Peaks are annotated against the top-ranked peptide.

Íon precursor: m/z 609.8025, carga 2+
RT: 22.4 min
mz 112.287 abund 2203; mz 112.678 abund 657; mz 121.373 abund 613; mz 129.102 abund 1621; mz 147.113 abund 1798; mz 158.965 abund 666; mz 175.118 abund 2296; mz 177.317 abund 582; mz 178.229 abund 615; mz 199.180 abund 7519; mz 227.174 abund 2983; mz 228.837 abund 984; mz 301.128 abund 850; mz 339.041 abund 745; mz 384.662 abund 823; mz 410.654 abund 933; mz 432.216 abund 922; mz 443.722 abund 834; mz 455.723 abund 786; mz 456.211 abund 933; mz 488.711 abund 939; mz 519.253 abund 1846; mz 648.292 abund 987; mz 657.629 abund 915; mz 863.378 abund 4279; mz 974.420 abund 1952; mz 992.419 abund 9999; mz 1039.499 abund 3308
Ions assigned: 175.118: y1; 432.216: y3; 519.253: y4; 648.292: y5; 863.378: y7; 992.419: y8; 227.174: b2; 974.420: y8-H2O; 199.180: a2
Likeliest peptide: LLETNESEQR (99%)
Formula: C49H83N15O21
Calculated mass: 1217.5888 Da
Precursor mass error: +1.4 ppm
Intensity explained: 61%
Cleavages seen: 6 of 9
Neutral mass: 1217.590 Da
Residues whose order the peaks leave open: T4-N5, E8-Q9

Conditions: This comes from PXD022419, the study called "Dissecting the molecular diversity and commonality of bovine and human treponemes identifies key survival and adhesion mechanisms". Conditions of this sample: organism: Treponema pedis; material: cell pellet. Digest: trypsin. Analysis was carried out on Q Exactive.